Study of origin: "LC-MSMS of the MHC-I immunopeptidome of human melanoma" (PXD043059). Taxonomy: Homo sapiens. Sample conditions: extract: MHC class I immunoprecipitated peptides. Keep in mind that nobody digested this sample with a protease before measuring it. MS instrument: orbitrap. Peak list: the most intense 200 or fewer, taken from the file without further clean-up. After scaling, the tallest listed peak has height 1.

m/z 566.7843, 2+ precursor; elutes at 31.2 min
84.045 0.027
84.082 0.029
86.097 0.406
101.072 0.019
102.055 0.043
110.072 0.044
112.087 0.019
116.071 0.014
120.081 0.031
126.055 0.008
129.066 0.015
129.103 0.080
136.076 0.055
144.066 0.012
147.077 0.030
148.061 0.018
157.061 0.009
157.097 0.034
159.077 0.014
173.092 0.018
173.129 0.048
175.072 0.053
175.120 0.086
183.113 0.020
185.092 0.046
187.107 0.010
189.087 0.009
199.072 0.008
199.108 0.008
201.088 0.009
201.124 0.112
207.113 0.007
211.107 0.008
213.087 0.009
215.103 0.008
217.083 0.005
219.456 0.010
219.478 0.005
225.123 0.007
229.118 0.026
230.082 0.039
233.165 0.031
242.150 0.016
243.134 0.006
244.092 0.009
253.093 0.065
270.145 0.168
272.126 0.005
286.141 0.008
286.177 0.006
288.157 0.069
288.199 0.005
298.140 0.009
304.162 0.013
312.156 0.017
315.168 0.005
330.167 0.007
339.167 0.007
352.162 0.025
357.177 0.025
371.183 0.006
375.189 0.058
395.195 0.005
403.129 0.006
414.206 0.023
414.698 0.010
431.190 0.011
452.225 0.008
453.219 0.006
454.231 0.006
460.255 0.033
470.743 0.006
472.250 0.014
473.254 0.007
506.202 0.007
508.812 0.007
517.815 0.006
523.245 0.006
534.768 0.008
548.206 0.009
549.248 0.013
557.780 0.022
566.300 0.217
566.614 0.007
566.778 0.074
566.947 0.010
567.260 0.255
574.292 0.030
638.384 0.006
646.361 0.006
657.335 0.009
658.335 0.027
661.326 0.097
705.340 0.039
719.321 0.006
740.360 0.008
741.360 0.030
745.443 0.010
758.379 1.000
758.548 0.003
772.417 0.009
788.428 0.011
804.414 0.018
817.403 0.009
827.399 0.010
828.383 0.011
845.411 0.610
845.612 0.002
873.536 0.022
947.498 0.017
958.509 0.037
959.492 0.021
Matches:
1. SSISPSNGVER - firm
Precursor mass error: +1.8 ppm; Intensity explained: 69%; From protein: Myotubularin-related protein 13 (SBF2, Q86WG5); Protein positions: 1717-1727; Observed mass: 1131.554 Da
Peak labels: 84.045 -> imm. E-18 | 86.097 -> imm. L/I | 102.055 -> imm. E | 112.087 -> imm. R-17 | 129.103 -> int. GV-28 | 147.077 -> a2 | 157.061 -> b2-18 | 157.097 -> int. GV | 173.129 -> int. SI-28 | 175.072 -> b2 | 175.120 -> y1 | 183.113 -> int. SI-18 | 185.092 -> int. SP | 201.124 -> int. SI | 211.107 -> int. VE-18 | 229.118 -> int. VE | 270.145 -> b3-18 | 272.126 -> int. SPS | 286.141 -> int. GVE | 288.157 -> b3 | 304.162 -> y2 | 357.177 -> b4-18 | 371.183 -> y7-17^2 | 375.189 -> b4 | 414.206 -> y8-18^2 | 414.698 -> y8-17^2 | 454.231 -> b5-18 | 460.255 -> y4 | 470.743 -> y9-18^2 | 472.250 -> b5 | 473.254 -> b5+i | 557.780 -> precursor-18^2 | 574.292 -> y5 | 661.326 -> y6 | 740.360 -> y7-18 | 741.360 -> y7-17 | 758.379 -> y7 | 827.399 -> y8-18 | 828.383 -> y8-17 | 845.411 -> y8 | 958.509 -> y9